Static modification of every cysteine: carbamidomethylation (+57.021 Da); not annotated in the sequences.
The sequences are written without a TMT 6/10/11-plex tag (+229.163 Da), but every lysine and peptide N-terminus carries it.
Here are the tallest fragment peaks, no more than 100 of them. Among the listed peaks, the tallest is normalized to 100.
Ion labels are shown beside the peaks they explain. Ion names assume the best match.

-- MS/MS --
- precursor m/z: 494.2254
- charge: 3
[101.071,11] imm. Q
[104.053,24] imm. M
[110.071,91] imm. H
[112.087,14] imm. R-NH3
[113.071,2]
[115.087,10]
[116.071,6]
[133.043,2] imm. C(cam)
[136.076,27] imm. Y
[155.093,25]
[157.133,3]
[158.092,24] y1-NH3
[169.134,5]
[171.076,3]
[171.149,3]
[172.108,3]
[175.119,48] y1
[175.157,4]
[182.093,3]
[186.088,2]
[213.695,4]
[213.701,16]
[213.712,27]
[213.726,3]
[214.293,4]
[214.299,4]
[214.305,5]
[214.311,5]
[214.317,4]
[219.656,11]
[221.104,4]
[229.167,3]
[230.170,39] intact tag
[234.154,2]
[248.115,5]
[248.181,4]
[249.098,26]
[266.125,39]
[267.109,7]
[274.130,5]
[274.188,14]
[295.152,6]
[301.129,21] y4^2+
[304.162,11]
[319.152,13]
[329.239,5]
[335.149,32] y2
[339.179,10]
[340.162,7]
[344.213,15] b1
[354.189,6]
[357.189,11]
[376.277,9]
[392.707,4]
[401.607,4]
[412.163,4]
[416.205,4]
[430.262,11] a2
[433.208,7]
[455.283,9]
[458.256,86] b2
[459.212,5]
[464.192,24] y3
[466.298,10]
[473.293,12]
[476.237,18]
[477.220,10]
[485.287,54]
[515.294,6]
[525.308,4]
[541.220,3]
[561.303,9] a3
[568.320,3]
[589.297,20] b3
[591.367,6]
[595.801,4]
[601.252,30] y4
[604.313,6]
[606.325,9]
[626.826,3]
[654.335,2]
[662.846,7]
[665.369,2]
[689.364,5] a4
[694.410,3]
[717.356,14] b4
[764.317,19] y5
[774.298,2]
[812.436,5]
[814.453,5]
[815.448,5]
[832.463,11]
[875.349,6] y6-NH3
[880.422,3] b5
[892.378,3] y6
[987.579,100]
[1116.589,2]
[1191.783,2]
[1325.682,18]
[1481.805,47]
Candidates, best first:
#1 NNMQYHECR (prob. 99%)
Modifications: only the fixed ones
Monoisotopic mass: 1479.6550 Da
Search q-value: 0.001
Source protein: Mucin-5AC (MUC5AC, P98088)
Protein positions: 340-348
Organism: Homo sapiens
Measured neutral mass: 1479.654 Da
Order not shown by the fragments: none

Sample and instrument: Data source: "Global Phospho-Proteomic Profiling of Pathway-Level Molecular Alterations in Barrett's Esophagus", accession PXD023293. organism=Homo sapiens. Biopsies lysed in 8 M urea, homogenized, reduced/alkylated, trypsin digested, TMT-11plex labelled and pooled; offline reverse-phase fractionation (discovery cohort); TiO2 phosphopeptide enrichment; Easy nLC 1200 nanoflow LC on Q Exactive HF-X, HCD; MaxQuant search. Recorded for this sample: material: esophageal biopsy; multiplexed: Barrett's esophagus, paired adjacent normal and non-Barrett's control biopsies. The protease used was trypsin. Measurements were performed with Q Exactive HF-X as the instrument. These are deconvoluted peaks, so an ion of higher charge, the precursor included, can appear at its 1+ m/z.